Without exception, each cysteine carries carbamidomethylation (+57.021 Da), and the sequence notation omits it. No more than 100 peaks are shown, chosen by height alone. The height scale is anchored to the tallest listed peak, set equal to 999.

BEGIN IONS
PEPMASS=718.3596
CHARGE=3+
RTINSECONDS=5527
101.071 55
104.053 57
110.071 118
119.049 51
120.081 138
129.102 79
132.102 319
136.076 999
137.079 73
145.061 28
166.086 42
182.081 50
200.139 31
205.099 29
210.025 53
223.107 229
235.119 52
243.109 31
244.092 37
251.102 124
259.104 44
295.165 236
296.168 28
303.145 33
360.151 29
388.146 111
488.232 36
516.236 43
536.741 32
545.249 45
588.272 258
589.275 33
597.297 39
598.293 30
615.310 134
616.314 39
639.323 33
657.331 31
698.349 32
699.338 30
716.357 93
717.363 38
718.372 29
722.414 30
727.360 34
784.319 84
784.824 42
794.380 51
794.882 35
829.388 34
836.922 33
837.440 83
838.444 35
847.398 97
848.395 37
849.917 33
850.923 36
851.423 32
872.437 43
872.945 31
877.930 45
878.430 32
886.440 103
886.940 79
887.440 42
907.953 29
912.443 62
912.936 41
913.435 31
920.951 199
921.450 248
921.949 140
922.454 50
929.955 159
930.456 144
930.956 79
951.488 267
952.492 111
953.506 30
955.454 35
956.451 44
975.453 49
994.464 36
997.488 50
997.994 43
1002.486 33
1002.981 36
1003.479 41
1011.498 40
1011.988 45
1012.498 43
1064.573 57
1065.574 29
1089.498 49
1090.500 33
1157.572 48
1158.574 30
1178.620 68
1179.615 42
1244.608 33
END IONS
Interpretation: SGNEKVTMQNLNDRLASYL
Reliability: 0.99
Mods: none; Formula: C90H149N27O32S; Monoisotopic mass: 2152.0583 Da; Neutral mass: 2152.057 Da
Interpreted peaks: y(1) (132.10) | y(2) (295.17) | y(6) (722.41) | y(7) (837.44) | y(8) (951.49) | y(9) (1064.57) | y(10) (1178.62) | b(2) (145.06) | b(3) (259.10) | b(4) (388.15) | b(5) (516.24) | b(6) (615.31) | b(7) (716.36) | b(8) (847.40) | b(9) (975.45) | b(9)²⁺ (488.23) | b(10) (1089.50) | b(10)²⁺ (545.25) | b(14)²⁺ (794.38) | b(15)²⁺ (850.92) | b(16)²⁺ (886.44) | b(17)²⁺ (929.96) | b(6)-H2O (597.30) | b(7)-H2O (698.35) | b(8)-H2O (829.39) | b(10)-NH3²⁺ (536.74) | b(16)-NH3²⁺ (877.93) | b(17)-H2O²⁺ (920.95) | b(17)-NH3²⁺ (921.45) | b(18)-H2O²⁺ (1002.49) | a(4) (360.15) | int(SY-CO) (223.11) | int(QN) (243.11) | int(NE) (244.09) | int(SY) (251.10) | Q immonium (101.07) | M immonium (104.05) | Y immonium (136.08) | Y immonium iso1 (137.08) | y(2) iso1 (296.17) | b(6) iso1 (616.31) | b(7) iso1 (717.36) | b(7) iso2 (718.37) | b(14)²⁺ iso1 (794.88) | y(7) iso1 (838.44) | b(8) iso1 (848.40) | b(15)²⁺ iso1 (851.42) | b(16)-NH3²⁺ iso1 (878.43) | b(16)²⁺ iso1 (886.94) | b(16)²⁺ iso2 (887.44) | b(17)-NH3²⁺ iso1 (921.95) | b(17)-NH3²⁺ iso2 (922.45) | b(17)²⁺ iso1 (930.46) | b(17)²⁺ iso2 (930.96) | y(8) iso1 (952.49) | b(18)-H2O²⁺ iso1 (1002.98) | b(18)-H2O²⁺ iso2 (1003.48) | y(9) iso1 (1065.57) | b(10) iso1 (1090.50) | y(10) iso1 (1179.62)

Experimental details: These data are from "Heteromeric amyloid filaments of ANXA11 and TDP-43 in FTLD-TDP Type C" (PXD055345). Organism of origin: Homo sapiens. Experimental condition: material: prefrontal cortex, sarkosyl-insoluble filament extract; clinical group: FTLD-TDP type C; extract: sarkosyl-insoluble, chymotrypsin digest; fraction: 1. Digested with chymotrypsin. The measurements used Q Exactive Plus as the mass spectrometer and HCD for fragmentation.